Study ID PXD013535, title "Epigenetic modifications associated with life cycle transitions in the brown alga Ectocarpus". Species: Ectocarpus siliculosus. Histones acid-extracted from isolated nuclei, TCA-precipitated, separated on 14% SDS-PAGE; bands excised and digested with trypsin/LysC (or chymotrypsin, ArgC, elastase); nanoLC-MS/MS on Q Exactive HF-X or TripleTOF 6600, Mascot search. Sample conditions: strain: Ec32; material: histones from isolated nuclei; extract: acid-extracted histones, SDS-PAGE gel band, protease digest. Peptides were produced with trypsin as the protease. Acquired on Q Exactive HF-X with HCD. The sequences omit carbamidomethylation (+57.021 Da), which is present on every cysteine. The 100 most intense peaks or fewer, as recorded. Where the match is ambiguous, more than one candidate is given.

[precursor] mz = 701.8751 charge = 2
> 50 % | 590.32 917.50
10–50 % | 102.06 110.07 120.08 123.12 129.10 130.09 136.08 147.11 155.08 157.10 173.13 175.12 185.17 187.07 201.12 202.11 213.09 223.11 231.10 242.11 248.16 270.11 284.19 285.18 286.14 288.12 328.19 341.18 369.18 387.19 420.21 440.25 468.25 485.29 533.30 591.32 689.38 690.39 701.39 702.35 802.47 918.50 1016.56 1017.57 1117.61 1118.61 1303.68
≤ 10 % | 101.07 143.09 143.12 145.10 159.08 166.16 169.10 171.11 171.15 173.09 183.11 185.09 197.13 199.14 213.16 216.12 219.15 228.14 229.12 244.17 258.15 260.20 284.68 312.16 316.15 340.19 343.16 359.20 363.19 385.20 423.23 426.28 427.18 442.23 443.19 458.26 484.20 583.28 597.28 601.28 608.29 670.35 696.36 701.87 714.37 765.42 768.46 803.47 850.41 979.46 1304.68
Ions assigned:
m/z 147.11: y1+ +K
m/z 248.16: y2+ +T
m/z 363.19: y3+ +D
m/z 420.21: y4+ +G
m/z 533.30: y5+ +L
m/z 590.32: y6+ +G
m/z 689.38: y7+ +V
m/z 802.47: y8+ +L
m/z 917.50: y9+ +D
m/z 1016.56: y10+ +V
m/z 1117.61: y11+ +T
m/z 1303.68: y13+ +GE
m/z 157.10: b2+ +VG
m/z 286.14: b3+ +E
m/z 387.19: b4+ +T
m/z 601.28: b6+ +VD
m/z 714.37: b7+ +L
m/z 130.09: y1-NH3+
m/z 369.18: b4-H2O+
m/z 468.25: b5-H2O+
m/z 583.28: b6-H2O+
m/z 696.36: b7-H2O+
m/z 129.10: a2+
m/z 258.15: a3+
m/z 701.87: prec++
m/z 143.12: int. GL-CO
m/z 159.08: int. GE-CO
m/z 171.11: int. GL
m/z 173.13: int. TV-CO
m/z 183.11: int. TV-H2O
m/z 185.17: int. LV-CO
m/z 187.07: int. GE
m/z 201.12: int. TV
m/z 213.09: int. ET-H2O
m/z 213.16: int. LV
m/z 229.12: int. DL
m/z 231.10: int. ET
m/z 270.11: int. GET-H2O
m/z 288.12: int. GET
m/z 316.15: int. TVD
m/z 328.19: int. VDL
m/z 343.16: int. GLGD
m/z 102.06: immonium E
m/z 591.32: y6+ isotope
m/z 690.39: y7+ isotope
m/z 803.47: y8+ isotope
m/z 918.50: y9+ isotope
m/z 1017.57: y10+ isotope
m/z 1118.61: y11+ isotope
m/z 1304.68: y13+ isotope
Putative peptide: VGETVDLVGLGDTK (high)
PTMs: none
Theoretical neutral mass: 1401.7351 Da
Mass error: +0.4 ppm
Matched intensity: 64%
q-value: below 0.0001
Taxon: Ectocarpus siliculosus
Observed mass: 1401.736 Da
Stretches of unproven order: none